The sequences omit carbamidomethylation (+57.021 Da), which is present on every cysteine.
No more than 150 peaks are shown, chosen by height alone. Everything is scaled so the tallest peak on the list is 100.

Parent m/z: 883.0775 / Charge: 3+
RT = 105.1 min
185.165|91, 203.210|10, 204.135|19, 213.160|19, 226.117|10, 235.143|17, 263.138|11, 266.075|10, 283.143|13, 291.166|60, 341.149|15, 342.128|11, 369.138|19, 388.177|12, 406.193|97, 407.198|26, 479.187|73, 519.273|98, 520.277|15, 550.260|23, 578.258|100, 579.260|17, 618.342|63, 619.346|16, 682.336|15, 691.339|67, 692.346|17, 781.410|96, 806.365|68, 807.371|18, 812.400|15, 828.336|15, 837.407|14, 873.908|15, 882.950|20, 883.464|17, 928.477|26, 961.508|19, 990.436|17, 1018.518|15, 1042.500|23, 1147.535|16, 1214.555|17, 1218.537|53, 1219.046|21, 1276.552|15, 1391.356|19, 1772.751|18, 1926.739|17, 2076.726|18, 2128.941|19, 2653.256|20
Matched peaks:
185.165: a2
204.135: y2
213.160: b2
235.143: int(YV-CO)
263.138: int(YV)
291.166: y3
342.128: int(PDE)
388.177: y4-H2O
406.193: y4
407.198: y4 isotope
479.187: int(PDEH)
519.273: y5
520.277: y5 isotope
578.258: int(PDEHV)
579.260: int(PDEHV) isotope
618.342: y6
619.346: y6 isotope
691.339: b6
692.346: b6 isotope
781.410: y7
928.477: y8
1018.518: b9
1214.555: y11
2128.941: b19
Top candidate: VLPDEHVIDQGDDGDNFYVIDSGK [confident]
Explained intensity: 65%
Backbone bonds with an ion: 11 of 23
Observed mass: 2646.211 Da

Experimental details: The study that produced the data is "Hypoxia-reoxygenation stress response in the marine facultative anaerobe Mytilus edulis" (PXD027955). Source organism: Mytilus edulis. Digest: trypsin. The peptides were measured on Q Exactive.